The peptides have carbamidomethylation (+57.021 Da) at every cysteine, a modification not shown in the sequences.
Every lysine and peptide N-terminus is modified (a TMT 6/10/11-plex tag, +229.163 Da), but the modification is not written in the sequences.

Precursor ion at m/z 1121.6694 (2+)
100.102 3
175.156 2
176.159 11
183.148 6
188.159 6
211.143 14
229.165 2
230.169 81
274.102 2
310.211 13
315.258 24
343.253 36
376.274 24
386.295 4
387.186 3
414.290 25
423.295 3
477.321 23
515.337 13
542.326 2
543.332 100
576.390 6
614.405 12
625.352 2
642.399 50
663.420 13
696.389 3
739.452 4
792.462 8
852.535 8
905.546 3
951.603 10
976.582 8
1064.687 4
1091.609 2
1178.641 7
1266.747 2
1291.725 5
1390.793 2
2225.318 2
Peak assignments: 376.274 is y1 +K | 477.321 is y2 +T | 576.390 is y3 +V | 663.420 is y4 +S | 792.462 is y5 +E | 905.546 is y6 +I | 976.582 is y7 +A | 1091.609 is y8 +D | 1178.641 is y9 +S | 1291.725 is y10 +I | 1390.793 is y11 +V | 343.253 is b1 +I | 414.290 is b2 +A | 543.332 is b3 +E | 642.399 is b4 +V | 739.452 is b5 +P | 852.535 is b6 +L | 951.603 is b7 +V | 1064.687 is b8 +I | 1266.747 is b10 +SD | 315.258 is a1 | 386.295 is a2 | 515.337 is a3 | 614.405 is a4 | 183.148 is int(PL-28) | 211.143 is int(PL) | 274.102 is int(SDA) | 310.211 is int(VPL) | 387.186 is int(ISDA) | 423.295 is int(PLVI) | 625.352 is int(PLVISD) | 230.169 is intact tag
Putative IDs:
1) IAEVPLVISDAIESVTK (confident, 99%)
Mass error: +0.2 ppm
Matched intensity: 95%
Cleavages seen: 16 of 16
Order not fixed by the main ion series: none

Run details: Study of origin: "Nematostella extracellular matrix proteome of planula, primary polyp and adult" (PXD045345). The specimen is from Nematostella vectensis. The digestion used trypsin. The peptides were measured on Q Exactive.